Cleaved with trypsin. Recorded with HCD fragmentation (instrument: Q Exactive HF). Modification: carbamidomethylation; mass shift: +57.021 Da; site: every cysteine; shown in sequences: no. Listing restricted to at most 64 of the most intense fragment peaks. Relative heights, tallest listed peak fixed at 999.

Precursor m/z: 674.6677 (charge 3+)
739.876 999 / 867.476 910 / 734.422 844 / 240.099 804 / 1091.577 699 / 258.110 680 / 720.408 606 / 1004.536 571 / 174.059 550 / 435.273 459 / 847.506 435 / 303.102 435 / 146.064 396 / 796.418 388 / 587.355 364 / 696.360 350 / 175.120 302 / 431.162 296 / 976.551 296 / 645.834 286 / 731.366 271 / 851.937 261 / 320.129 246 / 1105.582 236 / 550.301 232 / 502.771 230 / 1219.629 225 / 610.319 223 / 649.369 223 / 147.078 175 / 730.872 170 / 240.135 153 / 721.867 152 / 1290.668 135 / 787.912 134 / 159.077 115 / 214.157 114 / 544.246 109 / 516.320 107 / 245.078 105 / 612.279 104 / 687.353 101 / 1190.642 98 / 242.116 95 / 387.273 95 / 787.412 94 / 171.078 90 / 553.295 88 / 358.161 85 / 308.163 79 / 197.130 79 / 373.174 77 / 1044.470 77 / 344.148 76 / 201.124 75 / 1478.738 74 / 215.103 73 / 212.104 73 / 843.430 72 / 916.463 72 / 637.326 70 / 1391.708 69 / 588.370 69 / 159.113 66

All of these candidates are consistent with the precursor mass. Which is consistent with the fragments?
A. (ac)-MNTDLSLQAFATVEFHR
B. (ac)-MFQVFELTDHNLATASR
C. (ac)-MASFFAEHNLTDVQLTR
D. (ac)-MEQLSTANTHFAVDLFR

The peptide is (ac)-MEQLSTANTHFAVDLFR (D). Matched b and y ions by option: 3 for A, 3 for B, 2 for C and 23 for D.

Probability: 0.99
Ions assigned: y1 +R = 175.120 | y3 +LF = 435.273 | y4 +D = 550.301 | y5 +V = 649.369 | y6 +A = 720.408 | y7 +F = 867.476 | y8 +H = 1004.536 | y8^2+ = 502.771 | y9 +T = 1105.582 | y9^2+ = 553.295 | y10 +N = 1219.629 | y10^2+ = 610.319 | y11 +A = 1290.668 | y11^2+ = 645.834 | y12 +T = 1391.708 | y12^2+ = 696.360 | y13 +S = 1478.738 | y13^2+ = 739.876 | y14^2+ +L = 796.418 | b1 +(ac)-M = 174.059 | b2 +E = 303.102 | b3 +Q = 431.162 | b4 +L = 544.246 | y11-NH3^2+ = 637.326 | y12-H2O^2+ = 687.353 | y13-H2O^2+ = 730.872 | y13-NH3^2+ = 731.366 | y14-H2O^2+ = 787.412 | y14-NH3^2+ = 787.912 | y15-NH3^2+ = 851.937 | y16-NH3^2+ = 916.463 | a1 = 146.064 | LS internal = 201.124 | VD internal = 215.103 | EQ-H2O internal = 240.099 | EQ internal = 258.110